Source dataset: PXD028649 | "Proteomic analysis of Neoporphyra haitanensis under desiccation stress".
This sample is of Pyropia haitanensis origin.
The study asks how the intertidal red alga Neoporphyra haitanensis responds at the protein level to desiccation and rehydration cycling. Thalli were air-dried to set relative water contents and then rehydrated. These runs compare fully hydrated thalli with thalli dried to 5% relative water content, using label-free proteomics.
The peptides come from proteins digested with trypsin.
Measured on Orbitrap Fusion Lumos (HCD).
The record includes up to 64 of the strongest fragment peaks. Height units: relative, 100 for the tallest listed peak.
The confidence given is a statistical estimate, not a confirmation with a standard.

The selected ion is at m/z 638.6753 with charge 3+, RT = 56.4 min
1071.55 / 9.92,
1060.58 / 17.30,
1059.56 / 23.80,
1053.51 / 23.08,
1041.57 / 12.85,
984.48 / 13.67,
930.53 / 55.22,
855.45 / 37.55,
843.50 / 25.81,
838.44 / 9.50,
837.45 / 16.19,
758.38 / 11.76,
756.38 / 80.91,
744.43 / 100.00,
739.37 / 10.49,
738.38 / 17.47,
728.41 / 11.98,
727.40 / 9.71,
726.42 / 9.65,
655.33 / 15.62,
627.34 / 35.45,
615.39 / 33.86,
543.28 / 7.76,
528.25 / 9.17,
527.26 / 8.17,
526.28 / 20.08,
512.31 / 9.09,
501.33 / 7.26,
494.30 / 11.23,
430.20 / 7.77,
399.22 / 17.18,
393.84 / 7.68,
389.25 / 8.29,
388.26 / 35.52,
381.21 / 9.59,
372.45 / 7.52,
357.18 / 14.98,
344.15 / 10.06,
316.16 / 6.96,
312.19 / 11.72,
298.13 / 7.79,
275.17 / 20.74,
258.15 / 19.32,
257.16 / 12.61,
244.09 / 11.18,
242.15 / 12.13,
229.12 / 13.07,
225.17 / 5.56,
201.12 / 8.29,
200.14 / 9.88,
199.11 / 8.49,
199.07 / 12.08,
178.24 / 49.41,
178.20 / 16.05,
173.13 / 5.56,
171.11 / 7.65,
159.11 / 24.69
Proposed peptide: TPISIDEVESVENILQK - very high
Chemical formula: C83H140N20O31
Matched intensity: 70%
Bond coverage: 14 of 16
Protein match: Ferredoxin-dependent glutamate synthase (gltB, M9PRB3)
Peak assignments: {"y6": 744.43, "b7": 756.38, "y8": 930.53, "b8": 855.45, "y3": 388.26, "b6": 627.34, "y5": 615.39, "y7": 843.50, "y9": 1059.56, "b10-H2O": 1053.51, "y2": 275.17, "y2-NH3": 258.15, "b7-H2O": 738.38, "b4": 399.22, "b8-H2O": 837.45, "internal-PISIDE": 655.33, "internal-ENI": 357.18, "b9": 984.48, "internal-ID": 229.12, "y9-H2O": 1041.57, "b3": 312.19, "b5-H2O": 494.30, "internal-EN": 244.09, "y6-NH3": 727.40, "y6-H2O": 726.42, "b4-H2O": 381.21, "b5": 512.31, "b2": 199.11, "internal-IS": 201.12, "a2": 171.11, "y4": 501.33, "internal-IS-CO": 173.13}